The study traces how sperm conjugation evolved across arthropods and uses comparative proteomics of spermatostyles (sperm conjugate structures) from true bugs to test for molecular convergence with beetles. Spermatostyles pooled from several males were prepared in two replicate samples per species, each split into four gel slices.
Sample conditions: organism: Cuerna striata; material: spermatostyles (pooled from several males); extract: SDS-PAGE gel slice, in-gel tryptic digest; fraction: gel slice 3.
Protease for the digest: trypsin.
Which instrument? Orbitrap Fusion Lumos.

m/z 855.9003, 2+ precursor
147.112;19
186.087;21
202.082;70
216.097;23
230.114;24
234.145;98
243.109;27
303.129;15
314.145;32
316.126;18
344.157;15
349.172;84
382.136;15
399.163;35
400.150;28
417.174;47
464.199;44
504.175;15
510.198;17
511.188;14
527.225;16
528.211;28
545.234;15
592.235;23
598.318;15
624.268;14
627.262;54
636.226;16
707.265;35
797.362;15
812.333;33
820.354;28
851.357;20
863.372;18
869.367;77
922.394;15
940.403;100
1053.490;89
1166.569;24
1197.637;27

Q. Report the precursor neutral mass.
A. First m/z − 1.00728, then × 2: 1709.786 Da.

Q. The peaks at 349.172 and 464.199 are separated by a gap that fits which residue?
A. Between the peaks lies a gap of 115.027, matching aspartate (D), for which the residue mass is 115.027.

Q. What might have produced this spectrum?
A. NSNTQIIAGGQYDN[+0.9840]SK
Conf.: secure, 99%

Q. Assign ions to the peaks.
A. 147.112 y1 | 234.145 y2 | 349.172 y3 | 464.199 y4 | 627.262 y5 | 869.367 y8 | 940.403 y9 | 1053.490 y10 | 1166.569 y11 | 202.082 b2 | 316.126 b3 | 417.174 b4 | 545.234 b5 | 851.357 y8-H2O | 922.394 y9-H2O | 399.163 b4-H2O | 400.150 b4-NH3 | 527.225 b5-H2O | 528.211 b5-NH3 | 186.087 GQ internal | 216.097 NT internal | 230.114 TQ internal | 243.109 GGQ internal | 303.129 SNT internal | 314.145 AGGQ internal | 344.157 NTQ internal

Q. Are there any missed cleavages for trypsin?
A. Count: 0.

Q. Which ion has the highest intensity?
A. m/z 940.403 represents y9, namely the last 9 residues (AGGQYDNSK), charge 1+.